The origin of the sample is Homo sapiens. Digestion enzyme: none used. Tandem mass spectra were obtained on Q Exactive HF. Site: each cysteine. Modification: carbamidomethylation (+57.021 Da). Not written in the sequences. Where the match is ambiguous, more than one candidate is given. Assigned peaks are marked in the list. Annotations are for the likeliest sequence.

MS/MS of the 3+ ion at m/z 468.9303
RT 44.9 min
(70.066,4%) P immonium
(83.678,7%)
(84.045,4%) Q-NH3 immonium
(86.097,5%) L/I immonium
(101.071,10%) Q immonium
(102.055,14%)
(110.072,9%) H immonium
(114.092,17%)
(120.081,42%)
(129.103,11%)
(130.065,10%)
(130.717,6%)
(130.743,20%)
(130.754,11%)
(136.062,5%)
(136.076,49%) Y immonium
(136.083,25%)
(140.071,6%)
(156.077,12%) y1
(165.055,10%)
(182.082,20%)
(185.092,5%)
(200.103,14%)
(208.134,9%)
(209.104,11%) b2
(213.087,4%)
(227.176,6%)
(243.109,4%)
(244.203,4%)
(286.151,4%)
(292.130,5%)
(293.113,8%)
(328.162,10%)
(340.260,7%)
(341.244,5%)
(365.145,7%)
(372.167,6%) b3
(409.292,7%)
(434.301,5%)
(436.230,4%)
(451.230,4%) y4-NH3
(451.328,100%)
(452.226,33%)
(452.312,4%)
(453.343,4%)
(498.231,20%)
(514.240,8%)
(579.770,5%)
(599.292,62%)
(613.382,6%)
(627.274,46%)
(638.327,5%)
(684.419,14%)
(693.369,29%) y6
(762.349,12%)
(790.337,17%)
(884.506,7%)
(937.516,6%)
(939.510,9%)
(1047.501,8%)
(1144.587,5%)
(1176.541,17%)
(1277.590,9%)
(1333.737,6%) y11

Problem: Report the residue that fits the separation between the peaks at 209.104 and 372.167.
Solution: For a gap of 163.063, the match is tyrosine (Y), with residue mass 163.063.

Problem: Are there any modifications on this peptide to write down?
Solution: No, none to report.

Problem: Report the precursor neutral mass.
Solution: 1403.769 Da, i.e. (m/z − 1.00728) × 3.

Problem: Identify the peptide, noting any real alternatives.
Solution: AHYKLVPQQLAH (prob. 99%)